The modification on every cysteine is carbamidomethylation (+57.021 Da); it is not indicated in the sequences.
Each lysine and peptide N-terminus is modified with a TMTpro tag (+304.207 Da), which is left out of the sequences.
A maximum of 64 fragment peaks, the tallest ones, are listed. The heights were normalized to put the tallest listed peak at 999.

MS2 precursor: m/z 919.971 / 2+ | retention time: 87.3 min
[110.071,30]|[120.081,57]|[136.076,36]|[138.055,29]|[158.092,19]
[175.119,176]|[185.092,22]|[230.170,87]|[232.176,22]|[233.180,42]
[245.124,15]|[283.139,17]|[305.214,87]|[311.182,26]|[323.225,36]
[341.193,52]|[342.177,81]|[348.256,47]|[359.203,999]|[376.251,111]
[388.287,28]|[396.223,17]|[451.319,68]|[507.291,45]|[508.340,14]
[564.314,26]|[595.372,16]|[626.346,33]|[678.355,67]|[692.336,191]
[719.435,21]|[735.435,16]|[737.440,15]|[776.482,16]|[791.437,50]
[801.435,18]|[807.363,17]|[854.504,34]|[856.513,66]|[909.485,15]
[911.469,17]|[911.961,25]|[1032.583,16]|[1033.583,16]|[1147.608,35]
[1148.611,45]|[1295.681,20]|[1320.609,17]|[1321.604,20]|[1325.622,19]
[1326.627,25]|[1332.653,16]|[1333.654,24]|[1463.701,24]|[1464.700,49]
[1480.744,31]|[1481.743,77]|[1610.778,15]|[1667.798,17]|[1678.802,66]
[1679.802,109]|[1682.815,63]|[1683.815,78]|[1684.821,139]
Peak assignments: 175.119 (y1+), 359.203 (y3+), 692.336 (y6+), 807.363 (y7+), 1332.653 (y12+), 1463.701 (y13+), 376.251 (b1+), 507.291 (b2+), 564.314 (b3+), 678.355 (b4+), 791.437 (b5+), 1032.583 (b7+), 1147.608 (b8+), 1480.744 (b11+), 158.092 (y1-NH3+), 245.124 (y2-NH3+), 341.193 (y3-H2O+), 342.177 (y3-NH3+), 348.256 (a1+), 185.092 (internal-PS), 120.081 (immonium F), 305.214 (intact tag), 1033.583 (b7+ isotope), 1148.611 (b8+ isotope), 1333.654 (y12+ isotope)
Top hit: AMGNLQIDFADPSR
ID confidence: very high, 99%
Close rivals: nothing close
Explained intensity: 61%
Bonds covered: 9 of 13
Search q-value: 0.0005
Protein: Guanine nucleotide-binding protein G(i) subunit alpha-2 (GNAI2, P04899)
Organism: Homo sapiens
Order not shown by the fragments: Q6-I7, F9-D11, P12-S13

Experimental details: Sample species: Homo sapiens. Proteolysis was carried out with trypsin. Instrument: Orbitrap Exploris 480 (fragmentation by HCD).